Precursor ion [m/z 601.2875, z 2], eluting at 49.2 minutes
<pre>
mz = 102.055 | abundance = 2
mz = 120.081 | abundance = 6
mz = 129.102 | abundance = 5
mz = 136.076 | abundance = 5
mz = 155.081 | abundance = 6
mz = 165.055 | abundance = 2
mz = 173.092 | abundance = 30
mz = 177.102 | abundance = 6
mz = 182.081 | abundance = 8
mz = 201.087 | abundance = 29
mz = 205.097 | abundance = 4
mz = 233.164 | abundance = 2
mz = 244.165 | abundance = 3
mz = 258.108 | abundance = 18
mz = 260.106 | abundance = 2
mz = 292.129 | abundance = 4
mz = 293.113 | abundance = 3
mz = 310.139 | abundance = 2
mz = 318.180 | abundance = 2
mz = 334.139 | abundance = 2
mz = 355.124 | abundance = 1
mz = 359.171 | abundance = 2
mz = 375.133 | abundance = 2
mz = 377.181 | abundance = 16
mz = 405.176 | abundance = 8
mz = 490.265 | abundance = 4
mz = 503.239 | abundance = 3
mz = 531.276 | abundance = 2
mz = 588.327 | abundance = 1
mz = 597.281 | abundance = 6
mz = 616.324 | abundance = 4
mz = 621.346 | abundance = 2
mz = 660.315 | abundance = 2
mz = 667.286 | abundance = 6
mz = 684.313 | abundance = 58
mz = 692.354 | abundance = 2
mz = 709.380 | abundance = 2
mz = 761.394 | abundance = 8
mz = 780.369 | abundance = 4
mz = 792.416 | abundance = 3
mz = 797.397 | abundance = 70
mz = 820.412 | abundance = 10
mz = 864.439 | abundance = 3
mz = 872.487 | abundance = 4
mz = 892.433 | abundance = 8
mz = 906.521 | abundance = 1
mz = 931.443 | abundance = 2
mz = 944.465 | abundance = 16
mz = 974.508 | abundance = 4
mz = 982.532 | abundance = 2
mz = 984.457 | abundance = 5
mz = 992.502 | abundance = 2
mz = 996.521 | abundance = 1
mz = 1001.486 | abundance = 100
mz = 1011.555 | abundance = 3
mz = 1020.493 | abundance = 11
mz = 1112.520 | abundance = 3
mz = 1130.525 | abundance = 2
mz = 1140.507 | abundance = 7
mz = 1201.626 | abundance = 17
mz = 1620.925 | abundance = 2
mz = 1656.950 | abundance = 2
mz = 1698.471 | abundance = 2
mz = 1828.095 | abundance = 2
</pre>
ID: AEGFISRMQY
How sure: secure, 99%
Mods: none; Chemical formula: C53H80N14O16S; Precursor mass error: +0.6 ppm; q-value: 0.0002; Source protein: Macrophage-capping protein (CAPG, P40121); Species: Homo sapiens; Precursor neutral mass: 1200.560 Da
Explained peaks: 102.055 [Imm-E], 120.081 [Imm-F], 136.076 [Imm-Y], 173.092 [a2], 177.102 [internal GF-CO], 182.081 [y1], 201.087 [b2], 205.097 [internal GF], 258.108 [b3], 260.106 [internal MQ], 292.129 [y2-H2O], 293.113 [y2-NH3], 310.139 [y2], 318.180 [internal GFI], 334.139 [internal EGF], 377.181 [a4], 405.176 [b4], 503.239 [internal SRMQ], 597.281 [y4], 667.286 [y5-NH3], 684.313 [y5], 761.394 [b7], 780.369 [y6-NH3], 797.397 [y6], 864.439 [a8], 892.433 [b8], 944.465 [y7], 984.457 [y8-NH3], 992.502 [a9], 1001.486 [y8], 1020.493 [b9], 1112.520 [y9-H2O], 1130.525 [y9]

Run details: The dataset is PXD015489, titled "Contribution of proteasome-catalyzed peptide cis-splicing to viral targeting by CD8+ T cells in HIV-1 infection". Species: Homo sapiens. The study asks whether proteasome-catalyzed peptide cis-splicing generates HLA class I-bound HIV-1 epitopes on infected cells. HLA-I peptides were immunoprecipitated from HIV-1-infected and uninfected human cell lines (C8166 T cells and CD4.221 single HLA allele transfectants) and sequenced de novo by LC-MS/MS to find spliced viral peptides. Cells lysed, HLA-I complexes immunoprecipitated with W6/32, peptides acid-eluted, RP-HPLC fractionated (odd/even pools without beta2-microglobulin), label-free LC-MS/MS on Orbitrap Fusion Lumos with de novo sequencing. Experimental condition: strain: C8166; material: T cell line cells; treatment: uninfected; extract: HLA class I-bound peptides (W6/32 immunoprecipitation). The peptides went into the measurement without being digested by a protease. Recorded on Orbitrap Fusion Lumos.